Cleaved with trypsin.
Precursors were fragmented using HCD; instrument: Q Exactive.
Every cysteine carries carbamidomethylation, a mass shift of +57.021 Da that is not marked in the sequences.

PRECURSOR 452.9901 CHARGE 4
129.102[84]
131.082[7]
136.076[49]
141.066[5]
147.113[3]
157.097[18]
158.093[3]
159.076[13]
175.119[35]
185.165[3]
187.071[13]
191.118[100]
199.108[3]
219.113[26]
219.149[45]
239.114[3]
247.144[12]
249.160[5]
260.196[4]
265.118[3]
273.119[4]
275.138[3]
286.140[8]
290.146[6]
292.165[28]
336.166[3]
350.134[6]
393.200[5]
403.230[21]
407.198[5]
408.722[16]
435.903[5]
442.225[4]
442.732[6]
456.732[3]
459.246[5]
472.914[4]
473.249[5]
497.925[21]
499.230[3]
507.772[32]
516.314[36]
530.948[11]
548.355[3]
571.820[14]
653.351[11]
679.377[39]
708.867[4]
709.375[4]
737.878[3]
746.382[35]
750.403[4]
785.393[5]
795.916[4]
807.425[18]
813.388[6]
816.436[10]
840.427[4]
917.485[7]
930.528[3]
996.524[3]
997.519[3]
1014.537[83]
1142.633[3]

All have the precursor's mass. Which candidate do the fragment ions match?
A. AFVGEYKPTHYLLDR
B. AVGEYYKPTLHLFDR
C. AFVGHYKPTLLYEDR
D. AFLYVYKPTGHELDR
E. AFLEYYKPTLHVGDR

A

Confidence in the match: 99%
Fragment ions: 175.119 = y1 | 290.146 = y2 | 403.230 = y3 | 516.314 = y4 | 679.377 = y5 | 816.436 = y6 | 408.722 = y6++ | 917.485 = y7 | 459.246 = y7++ | 1014.537 = y8 | 507.772 = y8++ | 1142.633 = y9 | 571.820 = y9++ | 653.351 = y10++ | 435.903 = y10+++ | 746.382 = y12++ | 497.925 = y12+++ | 795.916 = y13++ | 530.948 = y13+++ | 219.113 = b2 | 158.093 = y1-NH3 | 273.119 = y2-NH3 | 996.524 = y8-H2O | 997.519 = y8-NH3 | 708.867 = y11-H2O++ | 191.118 = a2 | 129.102 = int VG-CO | 157.097 = int VG | 159.076 = int GE-CO | 187.071 = int GE | 199.108 = int PT | 219.149 = int FV-CO | 239.114 = int TH | 247.144 = int FV | 286.140 = int VGE | 292.165 = int YK | 336.166 = int PTH | 350.134 = int GEY | 499.230 = int PTHY | 136.076 = Imm-Y | 709.375 = y11-H2O++ M+1